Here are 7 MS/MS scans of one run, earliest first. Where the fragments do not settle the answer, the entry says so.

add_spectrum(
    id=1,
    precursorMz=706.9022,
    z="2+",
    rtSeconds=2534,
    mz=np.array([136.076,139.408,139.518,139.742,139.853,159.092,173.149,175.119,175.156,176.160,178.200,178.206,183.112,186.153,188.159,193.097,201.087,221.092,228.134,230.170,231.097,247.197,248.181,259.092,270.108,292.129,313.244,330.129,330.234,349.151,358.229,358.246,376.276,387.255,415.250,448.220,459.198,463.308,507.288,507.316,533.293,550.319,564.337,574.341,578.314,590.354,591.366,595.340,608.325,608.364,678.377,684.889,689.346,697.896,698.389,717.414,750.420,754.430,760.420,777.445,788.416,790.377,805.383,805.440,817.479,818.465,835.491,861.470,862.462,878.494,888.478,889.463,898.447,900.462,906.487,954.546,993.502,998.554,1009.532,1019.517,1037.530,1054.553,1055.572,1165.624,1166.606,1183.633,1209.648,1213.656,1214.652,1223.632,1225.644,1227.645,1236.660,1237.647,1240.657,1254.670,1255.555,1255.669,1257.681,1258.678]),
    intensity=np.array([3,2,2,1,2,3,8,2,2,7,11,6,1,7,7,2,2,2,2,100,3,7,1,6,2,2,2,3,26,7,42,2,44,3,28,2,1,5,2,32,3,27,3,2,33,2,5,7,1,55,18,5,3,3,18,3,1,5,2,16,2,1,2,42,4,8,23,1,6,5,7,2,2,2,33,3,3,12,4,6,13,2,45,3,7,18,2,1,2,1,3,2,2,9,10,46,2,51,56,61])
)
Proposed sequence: (tmt)-QGYQVTMK(tmt)
Reliability: 99%
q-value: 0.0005
Observed mass: 1411.790 Da
Annotation:
136.076: Y immonium
193.097: int. GY-28
221.092: int. GY
228.134: int. QV
230.170: whole tag
292.129: int. YQ
330.234: a1
349.151: int. GYQ
358.229: b1
376.276: y1
387.255: a2
415.250: b2
448.220: int. GYQV
507.316: y2
550.319: a3
578.314: b3
590.354: y3-18
608.364: y3
689.346: b4-17
697.896: prec-18(2+)
698.389: prec-17(2+)
777.445: a5
788.416: b5-17
805.440: b5
817.479: y5-18
818.465: y5-17
835.491: y5
878.494: a6
888.478: b6-18
889.463: b6-17
906.487: b6
998.554: y6
1009.532: a7
1019.517: b7-18
1037.530: b7
1055.572: y7

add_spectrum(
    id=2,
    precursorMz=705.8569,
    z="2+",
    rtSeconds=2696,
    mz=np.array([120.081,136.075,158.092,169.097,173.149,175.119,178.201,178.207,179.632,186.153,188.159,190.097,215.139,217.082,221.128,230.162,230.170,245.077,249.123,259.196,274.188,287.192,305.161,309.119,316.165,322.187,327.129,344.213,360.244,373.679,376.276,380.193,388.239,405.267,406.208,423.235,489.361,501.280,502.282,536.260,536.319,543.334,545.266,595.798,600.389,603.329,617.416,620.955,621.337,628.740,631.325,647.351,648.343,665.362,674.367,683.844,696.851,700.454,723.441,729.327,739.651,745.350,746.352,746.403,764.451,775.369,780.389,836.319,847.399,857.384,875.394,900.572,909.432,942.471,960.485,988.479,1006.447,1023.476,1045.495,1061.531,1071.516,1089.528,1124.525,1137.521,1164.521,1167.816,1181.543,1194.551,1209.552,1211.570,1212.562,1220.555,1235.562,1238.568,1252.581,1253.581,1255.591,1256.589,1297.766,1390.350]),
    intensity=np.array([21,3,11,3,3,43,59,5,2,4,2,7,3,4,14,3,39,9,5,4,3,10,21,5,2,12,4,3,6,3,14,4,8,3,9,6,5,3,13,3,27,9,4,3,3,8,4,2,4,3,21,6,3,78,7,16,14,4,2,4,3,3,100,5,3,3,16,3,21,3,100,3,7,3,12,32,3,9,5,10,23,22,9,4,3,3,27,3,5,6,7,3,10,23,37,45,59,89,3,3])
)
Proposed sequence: (tmt)-GTNEDELTFR
Reliability: 99%
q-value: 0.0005
Observed mass: 1409.699 Da
Annotation:
120.081: F immonium
158.092: y1-17
175.119: y1
215.139: int. LT
217.082: int. ED-28
221.128: int. TF-28
230.170: whole tag
245.077: int. ED
249.123: int. TF
259.196: a1
287.192: b1
305.161: y2-17
322.187: y2
360.244: a2
388.239: b2
406.208: y3-17
423.235: y3
502.282: b3
536.319: y4
603.329: a4
631.325: b4
647.351: y5-18
665.362: y5
696.851: prec-18(2+)
729.327: b5-17
746.352: b5
780.389: y6
847.399: a6
857.384: b6-18
875.394: b6
909.432: y7
960.485: a7
988.479: b7
1006.447: y8-17
1023.476: y8
1061.531: a8
1071.516: b8-18
1089.528: b8
1124.525: y9

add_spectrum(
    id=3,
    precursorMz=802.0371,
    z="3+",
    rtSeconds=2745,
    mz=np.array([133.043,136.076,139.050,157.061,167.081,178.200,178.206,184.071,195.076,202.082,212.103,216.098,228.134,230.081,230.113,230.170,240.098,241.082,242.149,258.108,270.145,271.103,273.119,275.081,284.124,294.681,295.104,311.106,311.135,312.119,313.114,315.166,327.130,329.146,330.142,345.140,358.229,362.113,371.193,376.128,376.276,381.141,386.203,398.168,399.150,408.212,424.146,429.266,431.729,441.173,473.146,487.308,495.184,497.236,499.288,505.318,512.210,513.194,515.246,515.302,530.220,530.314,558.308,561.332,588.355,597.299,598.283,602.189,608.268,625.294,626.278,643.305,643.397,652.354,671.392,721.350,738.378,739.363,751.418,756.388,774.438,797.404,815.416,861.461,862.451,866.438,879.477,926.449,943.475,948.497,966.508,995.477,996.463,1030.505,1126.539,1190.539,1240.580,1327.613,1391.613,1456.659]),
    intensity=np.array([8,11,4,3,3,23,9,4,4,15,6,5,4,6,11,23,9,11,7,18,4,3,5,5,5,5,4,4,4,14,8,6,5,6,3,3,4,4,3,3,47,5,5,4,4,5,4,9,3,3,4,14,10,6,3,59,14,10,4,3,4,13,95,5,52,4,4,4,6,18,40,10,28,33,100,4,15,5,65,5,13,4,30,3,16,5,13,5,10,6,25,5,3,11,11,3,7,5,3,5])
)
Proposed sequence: QEASNLLQESNC(cam)SQYM(ox)EK(tmt)
Reliability: 99%
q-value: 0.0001
Observed mass: 2403.089 Da
Annotation:
133.043: C(cam) immonium
136.076: Y immonium
230.113: a2
230.170: whole tag
240.098: b2-18
241.082: b2-17
258.108: b2
273.119: int. ASN
311.135: b3-18
312.119: b3-17
315.166: int. SNL
327.130: int. QES-18
329.146: b3
345.140: int. QES
362.113: int. SNC(cam)
371.193: int. LQE
376.128: int. C(cam)SQ
376.276: y1
386.203: int. ASNL
398.168: b4-18
399.150: b4-17
408.212: y4(2+)
487.308: y2-18
505.318: y2
512.210: b5-18
513.194: b5-17
530.220: b5
588.355: y3-64
625.294: b6-18
626.278: b6-17
643.305: b6
652.354: y3
738.378: b7-18
739.363: b7-17
751.418: y4-64
756.388: b7
797.404: y4-18
815.416: y4
866.438: b8-18
879.477: y5-64
926.449: y5-17
943.475: y5
966.508: y6-64
995.477: b9-18
996.463: b9-17
1030.505: y6
1126.539: y7-64
1190.539: y7
1240.580: y8-64
1327.613: y9-64
1391.613: y9
1456.659: y10-64

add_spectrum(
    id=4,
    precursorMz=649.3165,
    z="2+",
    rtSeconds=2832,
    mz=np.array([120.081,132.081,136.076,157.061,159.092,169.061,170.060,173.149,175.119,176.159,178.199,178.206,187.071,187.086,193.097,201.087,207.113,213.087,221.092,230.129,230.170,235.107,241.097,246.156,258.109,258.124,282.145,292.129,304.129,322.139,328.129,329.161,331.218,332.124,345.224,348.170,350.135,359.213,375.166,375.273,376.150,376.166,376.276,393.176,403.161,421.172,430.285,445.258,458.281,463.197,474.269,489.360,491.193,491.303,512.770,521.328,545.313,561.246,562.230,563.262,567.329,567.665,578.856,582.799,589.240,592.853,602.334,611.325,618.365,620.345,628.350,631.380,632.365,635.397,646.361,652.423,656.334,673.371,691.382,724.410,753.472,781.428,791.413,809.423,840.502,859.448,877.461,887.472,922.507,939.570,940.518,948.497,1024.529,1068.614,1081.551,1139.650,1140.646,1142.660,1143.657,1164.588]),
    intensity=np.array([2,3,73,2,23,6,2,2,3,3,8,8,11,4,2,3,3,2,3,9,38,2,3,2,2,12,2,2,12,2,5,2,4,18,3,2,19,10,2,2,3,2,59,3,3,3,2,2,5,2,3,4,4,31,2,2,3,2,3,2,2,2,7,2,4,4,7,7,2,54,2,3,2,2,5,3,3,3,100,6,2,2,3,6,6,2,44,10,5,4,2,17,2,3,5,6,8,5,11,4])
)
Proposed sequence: EGYAWAEDK(tmt)
Reliability: 99%
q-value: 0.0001
Observed mass: 1296.618 Da
Annotation:
136.076: Y immonium
159.092: W immonium
169.061: b2-18
187.071: b2
193.097: int. GY-28
201.087: int. AE
207.113: int. YA-28
221.092: int. GY
230.129: int. AW-28
230.170: whole tag
235.107: int. YA
258.124: int. AW
292.129: int. GYA
322.139: a3
329.161: int. AWA
332.124: b3-18
350.135: b3
376.276: y1
393.176: a4
403.161: b4-18
421.172: b4
491.303: y2
589.240: b5-18
602.334: y3-18
620.345: y3
673.371: y4-18
691.382: y4
859.448: y5-18
877.461: y5
948.497: y6

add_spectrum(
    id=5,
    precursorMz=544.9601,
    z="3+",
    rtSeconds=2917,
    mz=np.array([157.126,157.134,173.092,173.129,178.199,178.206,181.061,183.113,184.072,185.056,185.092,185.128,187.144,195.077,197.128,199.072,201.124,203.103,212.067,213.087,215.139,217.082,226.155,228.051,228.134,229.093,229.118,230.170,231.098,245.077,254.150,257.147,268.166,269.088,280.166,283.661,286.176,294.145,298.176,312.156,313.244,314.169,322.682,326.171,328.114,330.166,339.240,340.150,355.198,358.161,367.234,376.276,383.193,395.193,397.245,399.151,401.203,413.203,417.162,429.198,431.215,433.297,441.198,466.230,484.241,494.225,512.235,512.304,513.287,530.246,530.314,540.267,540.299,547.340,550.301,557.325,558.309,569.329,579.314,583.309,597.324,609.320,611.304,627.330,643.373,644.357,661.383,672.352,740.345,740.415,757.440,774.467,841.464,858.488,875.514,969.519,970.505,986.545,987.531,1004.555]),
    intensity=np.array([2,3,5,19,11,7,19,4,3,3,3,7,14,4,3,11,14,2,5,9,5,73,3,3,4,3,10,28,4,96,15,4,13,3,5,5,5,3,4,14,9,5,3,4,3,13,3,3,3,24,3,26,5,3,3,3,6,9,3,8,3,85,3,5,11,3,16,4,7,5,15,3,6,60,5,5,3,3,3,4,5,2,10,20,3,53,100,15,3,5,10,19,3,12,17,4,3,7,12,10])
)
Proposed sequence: DEIATVETINNGK(tmt)
Reliability: 99%
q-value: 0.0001
Observed mass: 1631.858 Da
Annotation:
157.134: int. IA-28
173.092: int. AT
173.129: int. TV-28
183.113: int. TV-18
185.128: int. IA
187.144: int. TI-28
197.128: int. TI-18
201.124: int. TV
203.103: int. ET-28
213.087: int. ET-18
215.139: int. TI
217.082: a2
228.134: int. IN
229.093: int. NN
229.118: int. VE
230.170: whole tag
231.098: int. ET
245.077: b2
268.166: int. IAT-18
286.176: int. IAT
314.169: int. EIA
322.682: y4-17(2+)
330.166: a3
340.150: b3-18
358.161: b3
376.276: y1
401.203: a4
429.198: b4
431.215: int. TVET
433.297: y2
512.235: b5-18
530.246: b5
530.314: y3-17
547.340: y3
611.304: b6-18
643.373: y4-18
644.357: y4-17
661.383: y4
740.345: b7-18
757.440: y5-17
774.467: y5
858.488: y6-17
875.514: y6
986.545: y7-18
987.531: y7-17
1004.555: y7

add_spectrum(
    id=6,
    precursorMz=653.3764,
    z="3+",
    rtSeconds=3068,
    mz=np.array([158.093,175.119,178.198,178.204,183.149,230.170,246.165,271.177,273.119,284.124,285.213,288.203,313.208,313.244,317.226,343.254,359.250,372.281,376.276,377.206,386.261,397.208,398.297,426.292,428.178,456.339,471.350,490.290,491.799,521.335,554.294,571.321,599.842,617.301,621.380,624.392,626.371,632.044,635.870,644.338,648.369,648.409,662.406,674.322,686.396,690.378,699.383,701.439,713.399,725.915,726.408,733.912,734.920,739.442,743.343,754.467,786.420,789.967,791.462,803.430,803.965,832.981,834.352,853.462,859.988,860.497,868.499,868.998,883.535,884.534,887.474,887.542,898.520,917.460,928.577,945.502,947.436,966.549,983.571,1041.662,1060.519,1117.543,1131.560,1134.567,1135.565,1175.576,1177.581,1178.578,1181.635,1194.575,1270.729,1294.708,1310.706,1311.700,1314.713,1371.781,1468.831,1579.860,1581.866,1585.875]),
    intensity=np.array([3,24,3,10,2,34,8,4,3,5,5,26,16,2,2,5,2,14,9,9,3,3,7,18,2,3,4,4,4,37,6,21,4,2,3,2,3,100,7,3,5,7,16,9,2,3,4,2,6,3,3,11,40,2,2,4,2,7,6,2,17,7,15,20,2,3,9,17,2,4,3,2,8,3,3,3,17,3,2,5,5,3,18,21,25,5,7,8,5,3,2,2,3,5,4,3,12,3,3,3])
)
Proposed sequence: (tmt)-M(ox)IPTNDLK(tmt)PGELR
Reliability: 99%
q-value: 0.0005
Observed mass: 1957.107 Da
Annotation:
158.093: y1-17
175.119: y1
230.170: whole tag
271.177: y2-17
284.124: int. PGE
288.203: y2
377.206: b1
397.208: int. PGEL
426.292: b2-64
428.178: int. PTND
490.290: b2
521.335: y7(2+)
554.294: y5-17
571.321: y5
624.392: b4-64
632.044: prec-64(3+)
635.870: y9(2+)
686.396: y10(2+)
725.915: y11-18(2+)
726.408: y11-17(2+)
734.920: y11(2+)
791.462: y12(2+)
853.462: b6-64
898.520: int. PTNDLK(tmt)
917.460: b6
928.577: y6
966.549: b7-64
1041.662: y7
1270.729: y9
1371.781: y10
1468.831: y11

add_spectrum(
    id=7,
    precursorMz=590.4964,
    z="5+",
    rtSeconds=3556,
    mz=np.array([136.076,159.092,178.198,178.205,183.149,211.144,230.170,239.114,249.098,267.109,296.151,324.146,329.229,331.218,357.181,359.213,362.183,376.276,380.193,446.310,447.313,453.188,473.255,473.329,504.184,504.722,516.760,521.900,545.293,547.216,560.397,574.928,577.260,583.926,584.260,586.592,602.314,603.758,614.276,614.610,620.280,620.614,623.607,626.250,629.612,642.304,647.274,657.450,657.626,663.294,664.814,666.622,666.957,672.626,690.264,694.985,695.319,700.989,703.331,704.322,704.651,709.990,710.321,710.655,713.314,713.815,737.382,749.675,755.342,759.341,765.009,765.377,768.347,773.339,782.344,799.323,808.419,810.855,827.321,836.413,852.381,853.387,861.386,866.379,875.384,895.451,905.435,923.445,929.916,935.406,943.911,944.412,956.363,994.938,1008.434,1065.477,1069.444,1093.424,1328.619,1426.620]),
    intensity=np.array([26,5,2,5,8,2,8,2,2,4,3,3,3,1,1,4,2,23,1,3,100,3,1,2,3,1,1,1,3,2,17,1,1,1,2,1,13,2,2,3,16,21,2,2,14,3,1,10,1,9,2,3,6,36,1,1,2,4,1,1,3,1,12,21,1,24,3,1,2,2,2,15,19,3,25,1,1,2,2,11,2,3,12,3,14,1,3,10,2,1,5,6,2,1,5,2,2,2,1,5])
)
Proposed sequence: not identified
Observed mass: 2947.446 Da

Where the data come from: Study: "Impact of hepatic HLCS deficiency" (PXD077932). Sample organism: Mus musculus. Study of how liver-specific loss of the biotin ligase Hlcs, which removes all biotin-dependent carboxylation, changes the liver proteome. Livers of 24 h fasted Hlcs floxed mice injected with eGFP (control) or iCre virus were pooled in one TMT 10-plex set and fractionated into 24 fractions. Recorded for this sample: run type: fraction series; material: liver; genotype: Hlcs floxed; time: 24 h fasted; tmt mix: eGFP-injected control and iCre-injected Hlcs liver knockout; fraction: 5. The enzyme used for digestion was trypsin. For these measurements the instrument was Orbitrap Fusion Lumos and fragmentation was done by HCD.